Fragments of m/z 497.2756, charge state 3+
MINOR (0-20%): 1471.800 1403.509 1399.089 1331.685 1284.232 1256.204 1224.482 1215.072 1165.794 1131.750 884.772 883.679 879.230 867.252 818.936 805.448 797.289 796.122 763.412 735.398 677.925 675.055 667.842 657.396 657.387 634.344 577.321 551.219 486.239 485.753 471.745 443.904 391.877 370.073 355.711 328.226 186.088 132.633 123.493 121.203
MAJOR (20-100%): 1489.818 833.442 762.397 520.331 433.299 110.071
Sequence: (+229.16)-AFEGQAHSGK(+229.16), high, 99%
Chemical formula: C60[13C]8H106N16[15N]2O19
Calculated monoisotopic mass: 1488.8091 Da
Error: -2.7 ppm
Matched intensity: 61%
Bonds covered: 6 of 9
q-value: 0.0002
From protein: Solute carrier family 2, facilitated glucose transporter member 3 (Slc2a3, P32037)
Observed mass: 1488.805 Da
Order not shown by the fragments: A1-E3, G9-K10
Peak identities:
ion	m/z
imm H	110.07
int(GQ)	186.09
y5-H2O++	355.71
y2	433.30
b7++	485.75
y3	520.33
b3	577.32
b4	634.34
y4	657.39
b5	762.40
a6	805.45
b6	833.44
parent	1489.82

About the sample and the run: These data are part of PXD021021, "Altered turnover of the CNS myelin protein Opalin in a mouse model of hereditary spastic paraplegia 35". This one is from Mus musculus. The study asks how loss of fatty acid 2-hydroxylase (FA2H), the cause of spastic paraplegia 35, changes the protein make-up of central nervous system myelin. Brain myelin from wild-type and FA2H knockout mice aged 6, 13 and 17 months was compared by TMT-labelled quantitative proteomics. Digest: trypsin. The instrument in this experiment was LTQ Orbitrap Velos. Note that fragments of known charge are reported as if singly charged.